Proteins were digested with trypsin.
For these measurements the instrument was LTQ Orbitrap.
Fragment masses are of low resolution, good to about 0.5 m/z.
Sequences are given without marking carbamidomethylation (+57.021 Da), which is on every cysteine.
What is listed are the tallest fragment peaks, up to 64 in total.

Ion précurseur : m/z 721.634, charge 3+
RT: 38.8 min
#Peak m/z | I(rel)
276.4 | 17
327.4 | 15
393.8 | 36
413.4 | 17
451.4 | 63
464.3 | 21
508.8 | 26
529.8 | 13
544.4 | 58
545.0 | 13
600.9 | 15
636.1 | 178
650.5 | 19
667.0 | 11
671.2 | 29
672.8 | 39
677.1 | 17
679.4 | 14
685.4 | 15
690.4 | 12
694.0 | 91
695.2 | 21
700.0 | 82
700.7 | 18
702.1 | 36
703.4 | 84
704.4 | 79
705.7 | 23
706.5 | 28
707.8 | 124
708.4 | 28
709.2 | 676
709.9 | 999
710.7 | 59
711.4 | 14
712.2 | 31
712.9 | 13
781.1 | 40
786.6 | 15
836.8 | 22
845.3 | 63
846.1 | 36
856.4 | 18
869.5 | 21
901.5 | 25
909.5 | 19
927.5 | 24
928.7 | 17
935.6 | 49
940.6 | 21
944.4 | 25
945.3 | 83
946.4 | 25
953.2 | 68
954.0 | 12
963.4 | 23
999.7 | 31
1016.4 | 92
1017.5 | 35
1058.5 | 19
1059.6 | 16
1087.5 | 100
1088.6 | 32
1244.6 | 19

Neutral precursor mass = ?
Evaluating 3 × (m/z − 1.00728) gives 2161.880 Da.

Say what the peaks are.
671.2: y5+
393.8: y6++
901.5: y7+
1016.4: y8+
508.8: y8++
1087.5: y9+
544.4: y9++
781.1: y14++
845.3: y15++
953.2: y17++
963.4: b9+
945.3: b9-H2O+
946.4: b9-H2O+ M+1
1088.6: y9+ M+1

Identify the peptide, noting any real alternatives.
#1 EESKEDSSAIADDDEEHKE	0.99

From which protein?
La protein homolog (LHP1, P33399), residues 257 to 275.

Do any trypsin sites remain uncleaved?
2 skipped, after K4 and K18.

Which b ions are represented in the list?
b9.